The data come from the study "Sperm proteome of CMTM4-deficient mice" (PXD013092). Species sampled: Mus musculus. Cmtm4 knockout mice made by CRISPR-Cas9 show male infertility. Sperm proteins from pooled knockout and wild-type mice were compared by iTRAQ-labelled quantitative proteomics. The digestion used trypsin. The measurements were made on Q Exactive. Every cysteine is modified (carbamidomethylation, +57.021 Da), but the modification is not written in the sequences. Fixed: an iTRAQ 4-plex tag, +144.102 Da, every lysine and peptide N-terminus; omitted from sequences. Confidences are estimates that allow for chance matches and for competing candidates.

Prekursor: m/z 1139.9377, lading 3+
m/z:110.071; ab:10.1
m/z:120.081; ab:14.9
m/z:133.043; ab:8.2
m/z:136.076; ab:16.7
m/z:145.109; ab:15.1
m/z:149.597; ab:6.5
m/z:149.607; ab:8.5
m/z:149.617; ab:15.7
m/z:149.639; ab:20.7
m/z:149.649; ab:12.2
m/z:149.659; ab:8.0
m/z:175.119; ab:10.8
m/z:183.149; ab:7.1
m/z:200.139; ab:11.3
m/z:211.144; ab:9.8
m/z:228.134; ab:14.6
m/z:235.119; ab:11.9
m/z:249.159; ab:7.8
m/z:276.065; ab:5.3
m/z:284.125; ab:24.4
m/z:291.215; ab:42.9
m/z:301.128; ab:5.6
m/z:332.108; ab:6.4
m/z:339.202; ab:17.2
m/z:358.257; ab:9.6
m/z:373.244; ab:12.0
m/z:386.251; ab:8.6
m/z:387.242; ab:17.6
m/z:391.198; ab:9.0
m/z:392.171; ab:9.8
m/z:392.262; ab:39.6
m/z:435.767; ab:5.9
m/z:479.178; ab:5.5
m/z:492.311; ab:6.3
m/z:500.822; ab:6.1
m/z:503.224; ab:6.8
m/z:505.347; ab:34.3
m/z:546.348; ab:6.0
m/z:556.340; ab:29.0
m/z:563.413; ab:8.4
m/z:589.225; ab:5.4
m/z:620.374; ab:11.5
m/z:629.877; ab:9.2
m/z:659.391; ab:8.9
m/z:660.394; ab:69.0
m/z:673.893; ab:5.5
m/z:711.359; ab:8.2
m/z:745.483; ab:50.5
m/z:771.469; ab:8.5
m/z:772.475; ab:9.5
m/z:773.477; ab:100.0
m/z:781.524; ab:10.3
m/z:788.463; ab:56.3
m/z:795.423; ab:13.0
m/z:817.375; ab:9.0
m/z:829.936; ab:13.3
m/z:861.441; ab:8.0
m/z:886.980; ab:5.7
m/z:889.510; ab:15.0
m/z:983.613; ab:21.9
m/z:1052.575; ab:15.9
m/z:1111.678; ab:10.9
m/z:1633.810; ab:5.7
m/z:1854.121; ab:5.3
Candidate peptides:
* KENIPLQFSEDCLYLNIYTPADLTK: 99%
Modifications: only the fixed ones; Elemental formula: C147[13C]9H245N34[15N]3O46S; Calculated mass: 3416.7903 Da; Intensity explained: 72%; Measured neutral mass: 3416.791 Da
Explained peaks:
immonium F: 120.081
immonium C(cam): 133.043
immonium Y: 136.076
cleaved tag: 145.109
internal IP-CO: 183.149
internal NI-CO: 200.139
internal IP: 211.144
internal NI: 228.134
internal DC: 276.065
internal PAD: 284.125
y1: 291.215
internal SED: 332.108
internal PLQ: 339.202
b4++: 387.242
internal YLN: 391.198
y2: 392.262
b5++: 435.767
internal FSED: 479.178
b6++: 492.311
y3: 505.347
b2: 546.348
b7++: 556.340
y4: 620.374
b8++: 629.877
b3: 660.394
a4: 745.483
b4: 773.477
y6: 788.463
b11++: 795.423
y7: 889.510
b6: 983.613
y8: 1052.575
b7: 1111.678